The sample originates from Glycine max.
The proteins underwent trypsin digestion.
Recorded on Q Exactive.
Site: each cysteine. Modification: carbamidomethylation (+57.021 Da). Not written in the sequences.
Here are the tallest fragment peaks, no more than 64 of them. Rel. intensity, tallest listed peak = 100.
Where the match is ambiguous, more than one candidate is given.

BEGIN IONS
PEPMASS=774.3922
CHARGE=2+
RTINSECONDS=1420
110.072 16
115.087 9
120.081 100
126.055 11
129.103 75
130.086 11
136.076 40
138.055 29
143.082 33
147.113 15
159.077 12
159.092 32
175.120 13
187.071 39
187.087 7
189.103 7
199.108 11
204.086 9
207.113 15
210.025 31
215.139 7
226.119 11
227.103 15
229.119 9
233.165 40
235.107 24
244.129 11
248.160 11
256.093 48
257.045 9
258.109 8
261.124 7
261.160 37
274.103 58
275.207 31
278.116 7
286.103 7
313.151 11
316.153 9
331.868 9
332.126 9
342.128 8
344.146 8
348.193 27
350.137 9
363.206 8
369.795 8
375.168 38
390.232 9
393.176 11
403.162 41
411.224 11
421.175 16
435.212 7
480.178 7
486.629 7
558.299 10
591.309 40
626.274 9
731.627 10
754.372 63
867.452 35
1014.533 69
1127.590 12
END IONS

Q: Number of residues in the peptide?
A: Length: 14 residues.

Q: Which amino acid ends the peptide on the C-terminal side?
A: K, lysine.

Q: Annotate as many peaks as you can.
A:
120.081 immonium F
129.103 y1-H2O+
130.086 y1-NH3+
136.076 immonium Y
147.113 y1+
159.077 a2+
187.071 b2+
207.113 int SF-CO
233.165 int FI-CO
235.107 int SF
244.129 int DK
256.093 b3-H2O+
261.160 int FI
274.103 b3+
275.207 y2+
278.116 int YGG
332.126 int DSF-H2O
348.193 int SFI
350.137 int DSF
390.232 y3+
393.176 a4+
403.162 b4-H2O+
421.175 b4+
591.309 y6+
754.372 y7+
867.452 y8+
1014.533 y9+

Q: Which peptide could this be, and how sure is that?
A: {"ADSFIFIYGGSDKK": "very strong, 99%"}

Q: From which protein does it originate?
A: Sieve element occlusion f (SEOf, E2FKH7), residues 487 to 500 (shared; other genes: 1).

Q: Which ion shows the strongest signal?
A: The identity of the m/z 120.081 peak is immonium F: the immonium ion of phenylalanine.

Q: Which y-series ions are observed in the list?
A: y1, y2, y3, y6, y7, y8 and y9.